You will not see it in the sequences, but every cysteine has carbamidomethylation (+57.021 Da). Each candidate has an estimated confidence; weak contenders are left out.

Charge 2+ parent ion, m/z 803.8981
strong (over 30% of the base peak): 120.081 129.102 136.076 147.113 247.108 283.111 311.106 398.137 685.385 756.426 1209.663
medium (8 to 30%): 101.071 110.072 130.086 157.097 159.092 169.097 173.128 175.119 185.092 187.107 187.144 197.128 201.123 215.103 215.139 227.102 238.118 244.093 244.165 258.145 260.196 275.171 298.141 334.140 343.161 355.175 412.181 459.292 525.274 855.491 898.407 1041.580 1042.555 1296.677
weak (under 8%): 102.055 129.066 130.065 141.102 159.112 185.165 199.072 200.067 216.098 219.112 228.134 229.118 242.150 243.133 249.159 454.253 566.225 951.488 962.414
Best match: M[Oxidation]YSPAWVAPEALQK
Probability correct: 0.99
Other contenders: none close
Modified residues: oxidation on M1
Theoretical neutral mass: 1605.7861 Da
Precursor error: -2.8 ppm
Explained intensity: 69%
Cleavages seen: 9 of 13
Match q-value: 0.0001
Organism: Danio rerio
Observed mass: 1605.782 Da
Peaks accounted for:
  147.113 y(1)
  275.171 y(2)
  459.292 y(4)
  685.385 y(6)
  756.426 y(7)
  855.491 y(8)
  1041.580 y(9)
  1209.663 y(11)
  1296.677 y(12)
  311.106 b(2)
  398.137 b(3)
  566.225 b(5)
  129.102 y(1)-H2O
  130.086 y(1)-NH3
  258.145 y(2)-NH3
  247.108 b(2)-CH4SO
  334.140 b(3)-CH4SO
  283.111 a(2)
  141.102 internal PA-CO
  157.097 internal SP-CO
  169.097 internal PA
  185.092 internal SP
  227.102 internal PE
  242.150 internal LQ
  298.141 internal APE
  355.175 internal PAW
  101.071 imm. Q
  102.055 imm. E
  136.076 imm. Y
  159.092 imm. W

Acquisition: This one is from Danio rerio. The sample: material: larval heads. The protein sample was treated with trypsin for digestion. Mass spectrometer: Q Exactive. Where isotope peaks gave a fragment's charge, it was converted to its singly charged m/z.